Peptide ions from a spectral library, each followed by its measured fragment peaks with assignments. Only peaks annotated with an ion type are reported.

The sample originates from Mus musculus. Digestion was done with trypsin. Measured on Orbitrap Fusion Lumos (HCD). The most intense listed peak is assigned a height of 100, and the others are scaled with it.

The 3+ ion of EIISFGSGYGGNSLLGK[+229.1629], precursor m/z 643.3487
(120.081) 5 imm(F)
(136.076) 9 imm(Y)
(173.128) 3 int. IS-CO
(183.113) 2 int. IS-H2O
(184.072) 2 int. NS-H2O
(193.097) 2 int. GY-CO
(201.123) 4 int. IS
(202.082) 2 int. NS
(207.113) 5 int. SF-CO
(215.139) 33 a2+
(221.092) 1 int. GY
(225.123) 4 b2-H2O+
(230.170) 10 intact tag
(235.108) 2 int. SF
(243.134) 15 b2+
(292.129) 2 int. SFG
(316.126) 4 int. GGNS
(338.208) 3 b3-H2O+
(356.218) 2 b3+
(376.276) 13 y1+
(425.240) 5 b4-H2O+
(433.298) 100 y2+
(443.251) 1 b4+
(546.382) 75 y3+
(659.466) 9 y4+
(746.498) 6 y5+
(860.541) 2 y6+
(917.562) 3 y7+
(957.555) 2 y8-NH3+
(974.583) 4 y8+
Conf.: very strong, 99%

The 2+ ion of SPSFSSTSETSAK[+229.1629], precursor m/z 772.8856
(120.081) 25 imm(F)
(157.097) 60 a2+
(167.082) 18 b2-H2O+
(185.092) 100 b2+
(207.113) 24 int. SF-CO
(230.170) 54 intact tag
(235.108) 24 int. SF
(254.114) 93 b3-H2O+
(272.124) 49 b3+
(304.130) 12 int. SFS-H2O
(314.150) 13 int. PSF-H2O
(322.140) 12 int. SFS
(332.161) 9 int. PSF
(376.276) 84 y1+
(391.198) 23 a4+
(401.183) 31 b4-H2O+
(419.193) 20 b4+
(447.313) 64 y2+
(488.214) 11 b5-H2O+
(506.225) 12 b5+
(534.346) 87 y3+
(617.381) 7 y4-H2O+
(635.393) 81 y4+
(746.424) 10 y5-H2O+
(764.436) 50 y5+
(833.456) 9 y6-H2O+
(851.468) 77 y6+
(952.516) 56 y7+
(953.519) 64 y7+ iso1
(1021.537) 7 y8-H2O+
(1039.548) 52 y8+
(1126.581) 52 y9+
(1273.644) 10 y10+
Conf.: very strong, 99%

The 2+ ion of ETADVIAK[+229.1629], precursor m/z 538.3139
(145.097) 2 int. TA-CO
(173.092) 2 int. TA
(187.071) 7 int. AD
(187.108) 6 int. DV-CO
(203.103) 6 a2+
(213.087) 16 b2-H2O+
(215.103) 3 int. DV
(230.170) 16 intact tag
(231.098) 6 b2+
(270.109) 1 int. TAD-H2O
(284.124) 8 b3-H2O+
(286.140) 5 int. ADV
(288.119) 10 int. TAD
(302.135) 1 b3+
(376.276) 36 y1+
(387.188) 2 int. TADV
(399.151) 24 b4-H2O+
(417.162) 8 b4+
(447.313) 100 y2+
(488.235) 3 a5+
(498.220) 2 b5-H2O+
(516.230) 2 b5+
(560.397) 84 y3+
(659.465) 20 y4+
(774.492) 15 y5+
(845.529) 10 y6+
Conf.: very strong, 99%